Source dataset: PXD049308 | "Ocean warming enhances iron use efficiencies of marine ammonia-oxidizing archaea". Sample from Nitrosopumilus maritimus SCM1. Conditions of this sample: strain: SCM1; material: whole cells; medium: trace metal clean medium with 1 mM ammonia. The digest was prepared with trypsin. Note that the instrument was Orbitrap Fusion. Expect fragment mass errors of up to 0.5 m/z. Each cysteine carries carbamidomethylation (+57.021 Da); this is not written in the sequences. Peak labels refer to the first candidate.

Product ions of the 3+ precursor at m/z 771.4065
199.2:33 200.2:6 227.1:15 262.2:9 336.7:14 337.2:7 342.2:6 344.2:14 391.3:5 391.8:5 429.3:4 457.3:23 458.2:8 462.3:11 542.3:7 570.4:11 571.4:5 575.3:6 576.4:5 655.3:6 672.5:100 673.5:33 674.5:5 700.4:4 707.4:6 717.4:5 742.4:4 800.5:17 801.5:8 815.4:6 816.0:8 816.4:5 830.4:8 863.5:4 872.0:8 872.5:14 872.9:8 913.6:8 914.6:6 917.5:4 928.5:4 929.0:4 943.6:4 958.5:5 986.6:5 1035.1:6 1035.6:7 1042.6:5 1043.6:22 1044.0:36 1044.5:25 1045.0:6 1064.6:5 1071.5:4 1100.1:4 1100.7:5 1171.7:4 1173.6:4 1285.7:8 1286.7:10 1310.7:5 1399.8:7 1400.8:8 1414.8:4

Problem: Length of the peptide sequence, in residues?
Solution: Length: 20 residues.

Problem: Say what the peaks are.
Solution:
* 672.5 = y6
* 673.5 = y6 13C
* 199.2 = a2
* 457.3 = b4
* 1043.6 = y18++
* 800.5 = y7
* 227.1 = b2
* 336.7 = y6++
* 462.3 = y4
* 570.4 = b5
* 262.2 = y2
* 458.2 = b4 13C
* 801.5 = y7 13C
* 913.6 = y8
* 1400.8 = b12 13C
* 1285.7 = y11
* 872.0 = y15++
* 1399.8 = b12
* 815.4 = y14++
* 707.4 = y12++
* 342.2 = b3
* 575.3 = y5
* 914.6 = y8 13C
* 391.3 = y3
* 1042.6 = y9
* 429.3 = a4
* 700.4 = b12++
* 928.5 = y16++
* 1171.7 = y10
* 1100.1 = y19++

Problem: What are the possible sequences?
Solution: IIDDIISEKNEELQPLAESR (near certain, 99%)

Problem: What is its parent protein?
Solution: peptidylprolyl isomerase (Nmar_0007, A9A4Z8), residues 281 to 300.

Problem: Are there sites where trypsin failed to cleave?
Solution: It contains 1, located after K9.

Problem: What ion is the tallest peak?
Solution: The peak at m/z 672.5 is y6: the last 6 residues (PLAESR), charge 1+.

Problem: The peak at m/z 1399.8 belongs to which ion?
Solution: The ion observed at m/z 1399.8 is b12. It represents the first 12 residues (IIDDIISEKNEE), charge 1+.